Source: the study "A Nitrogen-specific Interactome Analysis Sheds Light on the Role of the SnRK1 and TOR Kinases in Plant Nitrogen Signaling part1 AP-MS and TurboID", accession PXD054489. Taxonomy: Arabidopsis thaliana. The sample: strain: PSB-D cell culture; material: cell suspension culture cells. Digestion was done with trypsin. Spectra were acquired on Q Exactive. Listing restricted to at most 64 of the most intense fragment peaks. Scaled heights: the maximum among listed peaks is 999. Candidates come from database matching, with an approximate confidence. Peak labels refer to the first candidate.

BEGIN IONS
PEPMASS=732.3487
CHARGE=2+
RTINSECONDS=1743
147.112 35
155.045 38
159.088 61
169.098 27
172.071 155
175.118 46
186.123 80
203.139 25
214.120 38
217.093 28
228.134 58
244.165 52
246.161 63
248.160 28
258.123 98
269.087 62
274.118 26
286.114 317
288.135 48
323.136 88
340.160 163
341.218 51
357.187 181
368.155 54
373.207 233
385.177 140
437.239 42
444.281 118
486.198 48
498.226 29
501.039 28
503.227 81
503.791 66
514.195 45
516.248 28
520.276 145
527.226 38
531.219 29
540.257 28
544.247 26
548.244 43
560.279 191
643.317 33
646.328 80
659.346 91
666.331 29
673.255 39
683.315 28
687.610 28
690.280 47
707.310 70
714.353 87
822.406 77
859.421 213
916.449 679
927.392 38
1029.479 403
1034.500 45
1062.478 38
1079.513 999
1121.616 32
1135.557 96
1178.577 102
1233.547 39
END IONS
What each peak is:
  147.112 y1
  155.045 b2-NH3
  172.071 b2
  186.123 internal-NV-CO
  214.120 internal-NV
  269.087 b3-NH3
  286.114 b3
  340.160 internal-PNQ
  357.187 a4
  368.155 b4-NH3
  373.207 y3
  385.177 b4
  520.276 y4
  531.219 b5-NH3
  540.257 y9^2+
  548.244 b5
  859.421 y7
  916.449 y8
  927.392 b9-NH3
  1062.478 y9-NH3
  1079.513 y9
  1178.577 y10
Candidate: GNNVYGPNQFPEK
Match confidence: 0.99
Alternatives: none found
PTMs: none
Precursor error: -0.9 ppm
Bond coverage: 8 of 12
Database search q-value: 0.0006
Stretches of unproven order: G1-N2, P7-Q9, P11-E12